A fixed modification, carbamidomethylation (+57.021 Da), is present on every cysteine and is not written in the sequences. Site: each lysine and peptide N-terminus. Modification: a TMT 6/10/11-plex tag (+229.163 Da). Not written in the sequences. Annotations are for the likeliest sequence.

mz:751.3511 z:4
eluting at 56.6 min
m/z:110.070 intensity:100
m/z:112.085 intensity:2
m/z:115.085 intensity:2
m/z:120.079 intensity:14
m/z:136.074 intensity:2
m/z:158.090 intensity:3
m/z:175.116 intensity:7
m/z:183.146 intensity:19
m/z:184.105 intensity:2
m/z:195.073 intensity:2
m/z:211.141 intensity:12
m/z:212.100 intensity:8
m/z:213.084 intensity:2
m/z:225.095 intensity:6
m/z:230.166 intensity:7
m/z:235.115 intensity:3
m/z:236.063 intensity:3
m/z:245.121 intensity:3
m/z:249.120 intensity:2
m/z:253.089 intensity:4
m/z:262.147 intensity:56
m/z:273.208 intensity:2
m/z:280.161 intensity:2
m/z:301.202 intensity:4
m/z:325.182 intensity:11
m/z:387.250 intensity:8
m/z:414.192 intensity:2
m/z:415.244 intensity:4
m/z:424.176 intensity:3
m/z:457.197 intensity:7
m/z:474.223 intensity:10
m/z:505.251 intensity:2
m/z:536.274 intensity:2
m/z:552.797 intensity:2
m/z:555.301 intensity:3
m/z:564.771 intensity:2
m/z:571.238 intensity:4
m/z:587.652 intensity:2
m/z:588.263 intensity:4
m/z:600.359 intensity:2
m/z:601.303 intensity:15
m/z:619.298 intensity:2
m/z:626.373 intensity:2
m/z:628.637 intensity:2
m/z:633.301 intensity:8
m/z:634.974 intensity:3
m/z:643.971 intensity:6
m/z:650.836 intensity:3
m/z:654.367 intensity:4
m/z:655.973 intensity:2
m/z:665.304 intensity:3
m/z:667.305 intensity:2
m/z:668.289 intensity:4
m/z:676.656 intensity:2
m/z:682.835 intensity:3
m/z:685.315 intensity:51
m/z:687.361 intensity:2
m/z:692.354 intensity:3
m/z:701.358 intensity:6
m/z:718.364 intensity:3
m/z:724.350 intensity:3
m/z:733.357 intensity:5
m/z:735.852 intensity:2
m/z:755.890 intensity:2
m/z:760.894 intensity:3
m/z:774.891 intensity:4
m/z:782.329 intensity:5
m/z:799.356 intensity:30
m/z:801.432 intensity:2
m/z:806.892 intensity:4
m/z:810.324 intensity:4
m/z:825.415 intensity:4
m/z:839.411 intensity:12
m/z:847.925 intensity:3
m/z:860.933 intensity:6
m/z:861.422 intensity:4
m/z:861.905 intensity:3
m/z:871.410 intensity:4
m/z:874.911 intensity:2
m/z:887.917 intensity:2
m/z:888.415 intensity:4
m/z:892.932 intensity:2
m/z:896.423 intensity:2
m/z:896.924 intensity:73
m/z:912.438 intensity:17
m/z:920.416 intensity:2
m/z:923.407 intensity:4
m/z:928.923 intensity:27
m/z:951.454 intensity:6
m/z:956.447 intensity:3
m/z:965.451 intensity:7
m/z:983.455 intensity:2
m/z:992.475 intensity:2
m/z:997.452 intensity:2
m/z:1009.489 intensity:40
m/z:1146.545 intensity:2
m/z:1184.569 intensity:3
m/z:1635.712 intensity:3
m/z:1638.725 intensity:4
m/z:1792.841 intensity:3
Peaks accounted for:
110.07	H immonium
112.09	R-NH3 immonium
120.08	F immonium
158.09	y1-NH3
175.12	y1
183.15	int PL-CO
184.11	int NP-CO
211.14	int PL
212.10	int NP
213.08	int PD
225.10	int DH-CO
230.17	cleaved tag
235.12	int HP
245.12	y2-NH3
249.12	int TF
253.09	int DH
262.15	y2
273.21	a1
301.20	b1
325.18	int PLN
387.25	a2
415.24	b2
424.18	int PNPD
457.20	y4-NH3
474.22	y4
505.25	y9++
536.27	int PLNPN
555.30	b4-CH4SO
564.77	y10-H2O++
571.24	y5-NH3
588.26	y5
619.30	b4
633.30	b9++
654.37	b5-CH4SO
665.30	b15+++
667.31	y6-H2O
668.29	y6-NH3
682.84	b10++
685.32	y6
718.36	b5
724.35	b11-H2O++
733.36	b11++
782.33	y7-NH3
799.36	y7
801.43	b6-CH4SO
806.89	b12++
871.41	b13++
912.44	y8
920.42	b14-NH3++
928.92	b14++
997.45	b15++
1009.49	y9
1146.55	y10
1638.73	y14
1792.84	b14-CH4SO
Likeliest peptide: ANM(ox)GVFREDVTFEDHPLNPNPDSR [confident]
Modified residues: oxidation on M3 | Monoisotopic mass: 3001.4191 Da | Share of listed intensity explained: 71% | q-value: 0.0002 | Taxon: Mus musculus | Precursor neutral mass: 3001.375 Da

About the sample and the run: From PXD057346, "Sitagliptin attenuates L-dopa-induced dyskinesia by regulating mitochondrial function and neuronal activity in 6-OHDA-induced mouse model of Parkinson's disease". Material from Mus musculus was analysed. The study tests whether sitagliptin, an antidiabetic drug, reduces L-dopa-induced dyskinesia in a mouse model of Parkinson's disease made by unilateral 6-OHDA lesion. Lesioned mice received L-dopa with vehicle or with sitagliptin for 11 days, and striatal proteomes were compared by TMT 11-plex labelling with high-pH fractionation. For digestion, trypsin was used. Measured on Orbitrap Exploris 240 (HCD).